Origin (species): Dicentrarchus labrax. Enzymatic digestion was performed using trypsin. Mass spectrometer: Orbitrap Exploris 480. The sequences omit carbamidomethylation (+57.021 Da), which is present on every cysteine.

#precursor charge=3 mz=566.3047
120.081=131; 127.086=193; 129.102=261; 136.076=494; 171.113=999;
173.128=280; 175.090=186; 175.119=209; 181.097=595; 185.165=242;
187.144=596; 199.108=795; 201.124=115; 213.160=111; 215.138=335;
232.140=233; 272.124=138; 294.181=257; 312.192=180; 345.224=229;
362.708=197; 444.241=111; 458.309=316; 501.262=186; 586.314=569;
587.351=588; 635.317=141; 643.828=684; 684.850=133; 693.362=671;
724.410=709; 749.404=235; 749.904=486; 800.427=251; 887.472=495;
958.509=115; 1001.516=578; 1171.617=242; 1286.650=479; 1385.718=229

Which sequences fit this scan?
PTIVDGLNYHEILGR, 99%

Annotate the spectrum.
Y immonium 136.076, a2 171.113, y1 175.119, b2-H2O 181.097, internal IV-CO 185.165, internal TI-CO 187.144, b2 199.108, internal IV 213.160, internal TI 215.138, y2 232.140, internal VDG 272.124, y5++ 294.181, b3 312.192, y3 345.224, y6++ 362.708, y7++ 444.241, y4 458.309, y8++ 501.262, y10++ 586.314, y5 587.351, y11-NH3++ 635.317, y11++ 643.828, y12-NH3++ 684.850, y12++ 693.362, y6 724.410, y13++ 749.904, y14++ 800.427, y7 887.472, y8 1001.516, y10 1171.617, y11 1286.650, y12 1385.718

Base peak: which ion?
m/z: 171.113 | Ion: a2 | Description: the first 2 residues (PT), charge 1+, minus CO

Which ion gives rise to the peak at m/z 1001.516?
That peak, m/z 1001.516, is y8: the last 8 residues (NYHEILGR), charge 1+.

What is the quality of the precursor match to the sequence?
That is an error of -1.3 ppm, since the calculated m/z is 566.3054.